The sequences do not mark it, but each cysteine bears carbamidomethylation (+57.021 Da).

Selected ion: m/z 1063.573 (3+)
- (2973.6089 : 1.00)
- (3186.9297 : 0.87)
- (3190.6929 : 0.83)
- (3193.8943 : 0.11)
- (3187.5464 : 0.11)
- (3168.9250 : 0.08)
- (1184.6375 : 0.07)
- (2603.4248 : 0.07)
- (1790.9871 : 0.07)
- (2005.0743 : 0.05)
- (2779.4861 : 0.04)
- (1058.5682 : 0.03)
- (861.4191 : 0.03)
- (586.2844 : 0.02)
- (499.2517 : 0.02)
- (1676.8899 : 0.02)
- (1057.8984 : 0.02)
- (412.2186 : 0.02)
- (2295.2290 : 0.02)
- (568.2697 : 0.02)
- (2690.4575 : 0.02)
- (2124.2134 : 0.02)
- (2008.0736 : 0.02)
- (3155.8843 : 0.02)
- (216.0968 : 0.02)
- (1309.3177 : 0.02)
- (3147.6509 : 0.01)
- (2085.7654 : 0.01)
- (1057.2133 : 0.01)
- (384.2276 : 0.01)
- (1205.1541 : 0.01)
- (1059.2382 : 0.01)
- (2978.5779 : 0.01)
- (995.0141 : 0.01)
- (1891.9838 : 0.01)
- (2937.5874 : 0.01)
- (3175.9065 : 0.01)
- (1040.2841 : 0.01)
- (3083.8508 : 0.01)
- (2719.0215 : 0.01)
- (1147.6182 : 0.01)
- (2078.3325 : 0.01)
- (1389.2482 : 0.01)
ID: SQPVSSPVILQFGHAETLLPLLSLM[Oxidation]GYFK
Confidence: strong, 90%
Calculated mass: 3187.6991 Da
Peak labels: 216.10 is b2, 412.22 is b4, 499.25 is b5, 568.27 is b6-H2O, 586.28 is b6, 861.42 is y7, 1057.90 is precursor-NH3(3+), 1147.62 is y20(2+), 1184.64 is y10, 1389.25 is y25(2+), 1891.98 is b18, 2005.07 is b19, 2603.42 is y23, 2690.46 is y24, 2973.61 is y27

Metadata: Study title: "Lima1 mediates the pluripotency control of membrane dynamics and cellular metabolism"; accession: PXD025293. The sample was obtained from Mus musculus. Sample conditions: treatment: proximity-dependent biotinylation of Lima1 interactors; extract: anti-biotin antibody enrichment of biotinylated peptides. Protease: trypsin. The peptides were measured on timsTOF Pro. Fragments with a clear isotope pattern were recalculated as singly charged ions.